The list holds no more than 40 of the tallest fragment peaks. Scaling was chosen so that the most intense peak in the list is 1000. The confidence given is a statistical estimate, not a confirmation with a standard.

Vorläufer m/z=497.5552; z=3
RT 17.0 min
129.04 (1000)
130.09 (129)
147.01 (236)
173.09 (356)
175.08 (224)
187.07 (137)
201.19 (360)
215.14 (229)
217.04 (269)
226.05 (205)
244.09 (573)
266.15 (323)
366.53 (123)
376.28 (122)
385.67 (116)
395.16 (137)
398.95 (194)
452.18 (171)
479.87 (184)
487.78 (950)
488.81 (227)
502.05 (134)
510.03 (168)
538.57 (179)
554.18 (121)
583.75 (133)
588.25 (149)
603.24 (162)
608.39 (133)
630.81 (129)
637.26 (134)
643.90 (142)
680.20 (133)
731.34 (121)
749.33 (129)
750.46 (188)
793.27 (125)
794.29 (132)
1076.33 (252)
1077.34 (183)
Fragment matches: 175.08 y1; 187.07 b2; 395.16 y6^2+; 398.95 y3; 510.03 y8^2+ or y4-NH3; 538.57 y9^2+; 588.25 y10^2+; 643.90 y11-H2O^2+; 1076.33 y9; 1077.34 y9 isotope
Rank 1: VSEVGDDDFQSHR
ID confidence: very likely
Mods: none; Formula: C61H91N19O25; Calculated mass: 1489.6433 Da; Bond coverage: 6 of 12; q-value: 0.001; Neutral mass: 1489.644 Da; Order not shown by the fragments: V1-S2, G5-D7, D8-Q10, S11-H12

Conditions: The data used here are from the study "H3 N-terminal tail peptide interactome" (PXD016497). Species of origin: Xenopus laevis. Sample conditions: material: egg extract; extract: biotinylated H3.3 N-terminal tail peptide pull-down, streptavidin beads. Enzyme: trypsin. Fragmentation by HCD; spectra measured on Orbitrap Fusion. Low-resolution MS/MS; allow 0.5 m/z on fragment masses.